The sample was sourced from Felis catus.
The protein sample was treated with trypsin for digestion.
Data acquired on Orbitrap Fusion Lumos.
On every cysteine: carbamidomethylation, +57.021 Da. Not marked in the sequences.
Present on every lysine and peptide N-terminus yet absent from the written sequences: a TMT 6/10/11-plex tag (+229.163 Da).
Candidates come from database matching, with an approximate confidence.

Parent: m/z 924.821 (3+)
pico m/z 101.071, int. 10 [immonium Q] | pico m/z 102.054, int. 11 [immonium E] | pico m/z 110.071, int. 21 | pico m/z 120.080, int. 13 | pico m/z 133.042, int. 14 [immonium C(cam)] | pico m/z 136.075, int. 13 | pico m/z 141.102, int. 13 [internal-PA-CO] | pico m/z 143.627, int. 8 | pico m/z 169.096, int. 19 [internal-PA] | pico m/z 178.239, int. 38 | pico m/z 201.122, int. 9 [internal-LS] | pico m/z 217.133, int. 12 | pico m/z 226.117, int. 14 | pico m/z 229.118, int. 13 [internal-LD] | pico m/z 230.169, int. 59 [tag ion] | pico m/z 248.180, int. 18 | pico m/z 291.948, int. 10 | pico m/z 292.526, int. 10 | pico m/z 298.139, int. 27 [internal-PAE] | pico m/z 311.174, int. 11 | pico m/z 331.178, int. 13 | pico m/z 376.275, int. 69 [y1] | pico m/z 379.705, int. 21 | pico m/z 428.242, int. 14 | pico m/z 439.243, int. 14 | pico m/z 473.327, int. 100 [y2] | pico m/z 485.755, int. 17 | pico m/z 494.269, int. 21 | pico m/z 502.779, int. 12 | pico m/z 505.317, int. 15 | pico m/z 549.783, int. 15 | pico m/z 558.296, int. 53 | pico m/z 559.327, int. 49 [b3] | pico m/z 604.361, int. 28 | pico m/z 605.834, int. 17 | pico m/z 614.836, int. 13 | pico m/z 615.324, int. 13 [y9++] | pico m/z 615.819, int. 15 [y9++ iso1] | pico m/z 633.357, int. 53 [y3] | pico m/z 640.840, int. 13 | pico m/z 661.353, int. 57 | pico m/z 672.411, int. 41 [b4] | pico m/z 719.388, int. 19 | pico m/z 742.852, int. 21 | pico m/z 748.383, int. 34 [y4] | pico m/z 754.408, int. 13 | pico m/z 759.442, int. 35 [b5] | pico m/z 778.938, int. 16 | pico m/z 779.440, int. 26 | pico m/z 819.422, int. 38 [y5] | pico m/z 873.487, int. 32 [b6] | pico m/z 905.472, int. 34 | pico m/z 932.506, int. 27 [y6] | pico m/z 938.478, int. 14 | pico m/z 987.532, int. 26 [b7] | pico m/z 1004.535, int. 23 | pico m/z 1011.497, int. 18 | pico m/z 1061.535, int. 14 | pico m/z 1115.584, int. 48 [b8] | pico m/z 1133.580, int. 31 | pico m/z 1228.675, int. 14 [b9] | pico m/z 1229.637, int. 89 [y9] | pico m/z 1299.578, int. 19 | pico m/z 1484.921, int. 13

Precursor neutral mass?
M = (m/z − 1.00728) × 3 = 2771.441 Da.

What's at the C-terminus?
Lysine, symbol K.

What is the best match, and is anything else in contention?
TLDLSNNQLSEVPAELADCPK
Assignment confidence: 99%

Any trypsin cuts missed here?
No missed sites.

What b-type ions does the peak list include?
b3, b4, b5, b6, b7, b8 and b9.

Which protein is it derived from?
B3/B4 tRNA-binding domain-containing protein (LRRC47, A0ABI8AMI9), residues 209 to 229.